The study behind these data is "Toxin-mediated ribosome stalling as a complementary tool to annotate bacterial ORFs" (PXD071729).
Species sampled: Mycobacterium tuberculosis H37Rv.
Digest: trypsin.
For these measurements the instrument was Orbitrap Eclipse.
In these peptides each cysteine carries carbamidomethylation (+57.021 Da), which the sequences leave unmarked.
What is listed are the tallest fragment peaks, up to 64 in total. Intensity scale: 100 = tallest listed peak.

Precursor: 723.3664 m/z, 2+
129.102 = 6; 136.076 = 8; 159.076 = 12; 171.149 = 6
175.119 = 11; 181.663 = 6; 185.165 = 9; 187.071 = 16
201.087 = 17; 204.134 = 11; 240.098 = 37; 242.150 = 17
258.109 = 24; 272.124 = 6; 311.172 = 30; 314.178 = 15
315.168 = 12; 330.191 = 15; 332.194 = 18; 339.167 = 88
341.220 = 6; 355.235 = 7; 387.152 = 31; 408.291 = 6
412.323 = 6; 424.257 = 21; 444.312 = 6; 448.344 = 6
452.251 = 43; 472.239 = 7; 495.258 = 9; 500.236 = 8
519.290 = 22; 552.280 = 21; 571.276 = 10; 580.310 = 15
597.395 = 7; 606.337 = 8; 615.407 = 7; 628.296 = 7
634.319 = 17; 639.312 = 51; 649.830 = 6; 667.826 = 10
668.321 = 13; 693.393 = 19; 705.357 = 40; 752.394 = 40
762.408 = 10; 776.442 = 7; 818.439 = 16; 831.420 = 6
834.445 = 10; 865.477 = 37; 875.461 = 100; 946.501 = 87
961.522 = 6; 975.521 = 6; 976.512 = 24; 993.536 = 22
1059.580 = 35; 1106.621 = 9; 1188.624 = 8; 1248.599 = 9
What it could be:
1) DAAELAGLADSTGVR (prob. 0.99)
Modified residues: none; Molecular formula: C59H100N18O24; Theoretical neutral mass: 1444.7158 Da; Share of listed intensity explained: 44%; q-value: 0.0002; From protein: 2,4-diaminopentanoate dehydrogenase C-terminal domain-containing protein (Rv0926c, I6WZS8); Position in protein: 43-57; Protein's organism: Mycobacterium tuberculosis; Residues whose order the peaks leave open: D1-A2, S11-V14
Labelled peaks:
129.102 = 6 = none; 136.076 = 8 = none; 159.076 = 12 = a2; 171.149 = 6 = none
175.119 = 11 = y1; 181.663 = 6 = none; 185.165 = 9 = none; 187.071 = 16 = b2
201.087 = 17 = internal AE; 204.134 = 11 = none; 240.098 = 37 = b3-H2O; 242.150 = 17 = internal LAG
258.109 = 24 = b3; 272.124 = 6 = internal AAE; 311.172 = 30 = none; 314.178 = 15 = none
315.168 = 12 = none; 330.191 = 15 = none; 332.194 = 18 = none; 339.167 = 88 = none
341.220 = 6 = none; 355.235 = 7 = internal LAGL; 387.152 = 31 = b4; 408.291 = 6 = none
412.323 = 6 = none; 424.257 = 21 = none; 444.312 = 6 = none; 448.344 = 6 = none
452.251 = 43 = none; 472.239 = 7 = a5; 495.258 = 9 = none; 500.236 = 8 = b5
519.290 = 22 = y5; 552.280 = 21 = none; 571.276 = 10 = b6; 580.310 = 15 = none
597.395 = 7 = none; 606.337 = 8 = none; 615.407 = 7 = none; 628.296 = 7 = b7
634.319 = 17 = y6; 639.312 = 51 = none; 649.830 = 6 = none; 667.826 = 10 = none
668.321 = 13 = none; 693.393 = 19 = none; 705.357 = 40 = y7; 752.394 = 40 = none
762.408 = 10 = none; 776.442 = 7 = none; 818.439 = 16 = y8; 831.420 = 6 = none
834.445 = 10 = none; 865.477 = 37 = none; 875.461 = 100 = y9; 946.501 = 87 = y10
961.522 = 6 = none; 975.521 = 6 = none; 976.512 = 24 = none; 993.536 = 22 = none
1059.580 = 35 = y11; 1106.621 = 9 = none; 1188.624 = 8 = y12; 1248.599 = 9 = none